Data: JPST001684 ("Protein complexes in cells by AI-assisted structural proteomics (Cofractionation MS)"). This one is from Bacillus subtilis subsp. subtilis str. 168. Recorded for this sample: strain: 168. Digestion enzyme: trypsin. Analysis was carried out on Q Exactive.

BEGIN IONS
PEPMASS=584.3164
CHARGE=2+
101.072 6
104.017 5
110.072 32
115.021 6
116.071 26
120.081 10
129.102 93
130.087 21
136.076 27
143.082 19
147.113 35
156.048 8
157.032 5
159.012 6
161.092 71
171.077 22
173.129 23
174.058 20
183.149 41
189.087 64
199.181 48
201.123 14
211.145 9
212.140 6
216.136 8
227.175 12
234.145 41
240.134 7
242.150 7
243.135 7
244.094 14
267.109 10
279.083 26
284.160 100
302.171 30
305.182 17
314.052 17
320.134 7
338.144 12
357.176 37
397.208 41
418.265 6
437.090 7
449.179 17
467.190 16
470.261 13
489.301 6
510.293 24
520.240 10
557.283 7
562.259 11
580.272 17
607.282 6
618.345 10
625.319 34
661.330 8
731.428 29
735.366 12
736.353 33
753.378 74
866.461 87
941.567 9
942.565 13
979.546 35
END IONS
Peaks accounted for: 147.113 [y_1 +K]; 234.145 [y_2 +S]; 397.208 [y_3 +Y]; 510.293 [y_4 +L]; 625.319 [y_5 +D]; 753.378 [y_6 +Q]; 866.461 [y_7 +I]; 979.546 [y_8 +L]; 189.087 [b_2 +TS]; 302.171 [b_3 +L]; 129.102 [y_1-H2O]; 130.087 [y_1-NH3]; 216.136 [y_2-H2O]; 735.366 [y_6-H2O]; 736.353 [y_6-NH3]; 171.077 [b_2-H2O]; 284.160 [b_3-H2O]; 161.092 [a_2]; 173.129 [SL-CO internal]; 199.181 [LI-CO internal]; 201.123 [SL internal]; 227.175 [LI internal]; 242.150 [IQ internal]; 244.094 [QD internal]; 357.176 [IQD internal]; 470.261 [LIQD internal]; 520.240 [QDLY internal]; 101.072 [Imm-Q]; 136.076 [Imm-Y]
Top hit: TSLIQDLYSK
Confidence: high
Mods: none | Molecular formula: C52H86N12O18 | Monoisotopic mass: 1166.6183 Da | Intensity explained: 69% | Cleavages seen: 8 of 9 | Source protein: Uncharacterized protein YrhF (yrhF, O05398) | Protein positions: 66-75 | Order taken from the database: T1-S2